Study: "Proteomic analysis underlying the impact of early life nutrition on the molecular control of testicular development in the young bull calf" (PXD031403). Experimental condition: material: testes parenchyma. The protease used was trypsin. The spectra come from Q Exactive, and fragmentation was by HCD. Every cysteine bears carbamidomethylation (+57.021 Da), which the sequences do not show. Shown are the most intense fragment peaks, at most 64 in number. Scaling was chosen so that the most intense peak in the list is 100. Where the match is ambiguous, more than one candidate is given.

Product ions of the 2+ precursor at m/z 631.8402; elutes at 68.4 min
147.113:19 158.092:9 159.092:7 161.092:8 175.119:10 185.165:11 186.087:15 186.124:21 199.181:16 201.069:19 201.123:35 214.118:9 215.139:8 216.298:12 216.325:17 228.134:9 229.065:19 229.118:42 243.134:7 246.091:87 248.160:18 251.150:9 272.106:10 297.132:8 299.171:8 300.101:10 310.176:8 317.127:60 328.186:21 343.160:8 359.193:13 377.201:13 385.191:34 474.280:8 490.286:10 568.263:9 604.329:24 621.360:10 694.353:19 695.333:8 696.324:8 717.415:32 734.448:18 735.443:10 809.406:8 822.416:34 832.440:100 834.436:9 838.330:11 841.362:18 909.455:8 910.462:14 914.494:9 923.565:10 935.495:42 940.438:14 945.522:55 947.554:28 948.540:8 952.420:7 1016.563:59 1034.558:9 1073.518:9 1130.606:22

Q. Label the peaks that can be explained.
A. 158.09 y1-NH3 | 175.12 y1 | 201.12 a2 | 229.12 b2 | 310.18 b3-H2O | 328.19 b3 | 694.35 y5 | 822.42 y6 | 935.50 y7 | 1016.56 y8-H2O | 1034.56 y8 | 1130.61 y9-NH3

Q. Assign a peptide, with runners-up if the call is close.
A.
  DLVIQNEYLR, 99%